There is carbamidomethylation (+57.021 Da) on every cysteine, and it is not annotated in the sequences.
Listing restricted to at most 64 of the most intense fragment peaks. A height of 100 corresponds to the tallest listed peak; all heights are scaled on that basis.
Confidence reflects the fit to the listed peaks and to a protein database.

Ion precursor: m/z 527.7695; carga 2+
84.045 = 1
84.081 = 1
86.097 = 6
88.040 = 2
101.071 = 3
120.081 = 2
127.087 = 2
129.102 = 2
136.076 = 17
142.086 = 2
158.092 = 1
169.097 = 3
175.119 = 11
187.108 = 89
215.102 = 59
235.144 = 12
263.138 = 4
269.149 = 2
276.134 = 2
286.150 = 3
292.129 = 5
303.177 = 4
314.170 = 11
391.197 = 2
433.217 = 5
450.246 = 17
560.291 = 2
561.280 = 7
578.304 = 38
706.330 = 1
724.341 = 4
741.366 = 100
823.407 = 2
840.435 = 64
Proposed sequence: DVVYQFQR (firm, 99%)
Modified residues: none; Molecular formula: C48H71N13O14; Explained intensity: 96%; Bond coverage: 6 of 7; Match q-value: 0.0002; From protein: Lipocalin-like domain-containing protein (SAMN05444388_103242, A0A1M5KWN4); Residues: 156-163
Peak labels:
84.045 = 1 <Imm-Q-NH3>
84.081 = 1 <?>
86.097 = 6 <?>
88.040 = 2 <a1>
101.071 = 3 <Imm-Q>
120.081 = 2 <Imm-F>
127.087 = 2 <?>
129.102 = 2 <?>
136.076 = 17 <Imm-Y>
142.086 = 2 <?>
158.092 = 1 <y1-NH3>
169.097 = 3 <?>
175.119 = 11 <y1>
187.108 = 89 <a2>
215.102 = 59 <b2>
235.144 = 12 <int(VY-CO)>
263.138 = 4 <int(VY)>
269.149 = 2 <?>
276.134 = 2 <int(QF)>
286.150 = 3 <y2-NH3>
292.129 = 5 <int(YQ)>
303.177 = 4 <y2>
314.170 = 11 <b3>
391.197 = 2 <int(VYQ)>
433.217 = 5 <y3-NH3>
450.246 = 17 <y3>
560.291 = 2 <y4-H2O>
561.280 = 7 <y4-NH3>
578.304 = 38 <y4>
706.330 = 1 <?>
724.341 = 4 <y5-NH3>
741.366 = 100 <y5>
823.407 = 2 <y6-NH3>
840.435 = 64 <y6>

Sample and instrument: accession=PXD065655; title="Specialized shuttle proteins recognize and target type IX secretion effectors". The sample under study is from Flavobacterium johnsoniae. Recorded for this sample: strain: CJ1827 (streptomycin-resistant derivative of ATCC 17061); material: cell lysate; medium: Casitone Yeast Extract (CYE); extract: anti-GFP co-immunoprecipitation after DSSO cross-linking. Digested with trypsin. The instrument used was Q Exactive Plus. Charge deconvolution was applied to those fragments whose charge was readable.